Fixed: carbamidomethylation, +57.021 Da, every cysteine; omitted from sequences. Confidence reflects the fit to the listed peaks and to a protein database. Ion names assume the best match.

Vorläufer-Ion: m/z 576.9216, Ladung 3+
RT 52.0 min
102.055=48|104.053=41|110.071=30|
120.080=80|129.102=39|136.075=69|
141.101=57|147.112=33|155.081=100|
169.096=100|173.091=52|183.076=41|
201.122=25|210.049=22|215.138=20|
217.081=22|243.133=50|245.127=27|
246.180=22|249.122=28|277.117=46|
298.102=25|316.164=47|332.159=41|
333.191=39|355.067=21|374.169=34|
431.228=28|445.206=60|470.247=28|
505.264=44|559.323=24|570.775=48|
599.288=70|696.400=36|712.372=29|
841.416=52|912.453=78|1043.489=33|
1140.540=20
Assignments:
147.11  y1
333.19  y2
470.25  y3
599.29  y4
712.37  y5
841.42  y6
912.45  y7
1043.49  y8
1140.54  y9
570.78  y9^2
129.10  y1-H2O
316.16  y2-NH3
183.08  b2-H2O
298.10  b3-H2O
102.06  a1
173.09  a2
155.08  internal GP
215.14  internal EL-CO
217.08  internal DT
243.13  internal EL
445.21  internal MAEL
104.05  M immonium
110.07  H immonium
What it could be:
1) EADDTGPMAELEHWK - 99%
Formula: C74H109N19O27S
Precursor error: -1.8 ppm
Backbone bonds with an ion: 9 of 14
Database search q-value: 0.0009
Protein match: LOW QUALITY PROTEIN: dynein heavy chain 8, axonemal-like (LOC116303772, A0A6P8ISM8)
Neutral mass: 1727.743 Da
Order not shown by the fragments: E1-G6

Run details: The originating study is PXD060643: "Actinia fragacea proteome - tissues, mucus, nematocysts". Taxon: Actinia fragacea. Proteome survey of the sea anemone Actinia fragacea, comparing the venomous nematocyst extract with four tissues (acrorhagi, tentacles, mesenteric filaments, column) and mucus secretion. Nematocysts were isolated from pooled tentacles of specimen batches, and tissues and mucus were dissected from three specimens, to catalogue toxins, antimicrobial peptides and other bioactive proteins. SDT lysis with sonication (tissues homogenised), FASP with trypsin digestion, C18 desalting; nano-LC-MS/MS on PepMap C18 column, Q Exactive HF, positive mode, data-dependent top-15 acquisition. Recorded for this sample: extract: SDT buffer protein extract, trypsin digest. Protease used: trypsin. Run on Q Exactive HF, fragmented with HCD.